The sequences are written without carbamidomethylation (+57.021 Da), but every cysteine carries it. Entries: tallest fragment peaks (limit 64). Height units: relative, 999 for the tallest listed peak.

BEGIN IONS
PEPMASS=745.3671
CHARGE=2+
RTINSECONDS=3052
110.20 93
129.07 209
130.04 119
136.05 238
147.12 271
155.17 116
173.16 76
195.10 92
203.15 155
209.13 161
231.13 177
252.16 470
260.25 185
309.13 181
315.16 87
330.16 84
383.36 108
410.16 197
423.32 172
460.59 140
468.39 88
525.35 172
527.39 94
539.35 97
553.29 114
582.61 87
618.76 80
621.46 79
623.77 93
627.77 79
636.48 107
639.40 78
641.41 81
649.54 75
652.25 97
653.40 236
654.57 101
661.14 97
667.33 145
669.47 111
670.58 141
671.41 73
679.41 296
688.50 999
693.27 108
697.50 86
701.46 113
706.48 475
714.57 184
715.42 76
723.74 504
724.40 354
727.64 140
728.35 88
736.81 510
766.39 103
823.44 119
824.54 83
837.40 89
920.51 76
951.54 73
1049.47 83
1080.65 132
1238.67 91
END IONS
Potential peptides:
- (carb)-AHGTEQVATEYLK (85%)
Calculated monoisotopic mass: 1488.7209 Da; Matched intensity: 51%; Bonds covered: 11 of 12; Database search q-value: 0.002; Order not fixed by the main ion series: T9-E10
Labelled peaks: y12(2+) at 688.50, precursor-H2O(2+) at 736.81, b2 at 252.16, y6 at 724.40, y1 at 147.12, imm(Y) at 136.05, y5 at 653.40, y1-H2O at 129.07, b4 at 410.16, y2 at 260.25, b3 at 309.13, y3 at 423.32, b6 at 667.33, y9 at 1080.65, y7 at 823.44, b7 at 766.39, y5 M+1 at 654.57, b5 at 539.35, imm(H) at 110.20, y11 at 1238.67, b8 at 837.40, b10-H2O at 1049.47, a6 at 639.40, b9-H2O at 920.51, y8 at 951.54

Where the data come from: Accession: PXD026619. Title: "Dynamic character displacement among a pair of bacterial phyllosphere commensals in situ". The study's record names Rhizobium sp. Leaf68 and Sphingomonas sp. Leaf257. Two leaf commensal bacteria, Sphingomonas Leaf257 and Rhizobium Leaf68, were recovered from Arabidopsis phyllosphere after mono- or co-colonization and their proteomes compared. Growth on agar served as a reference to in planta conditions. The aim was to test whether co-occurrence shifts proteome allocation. Peptides were generated by digestion with trypsin. Acquisition details: instrument Orbitrap Fusion, fragmentation HCD. Fragment tolerance: 0.5 m/z.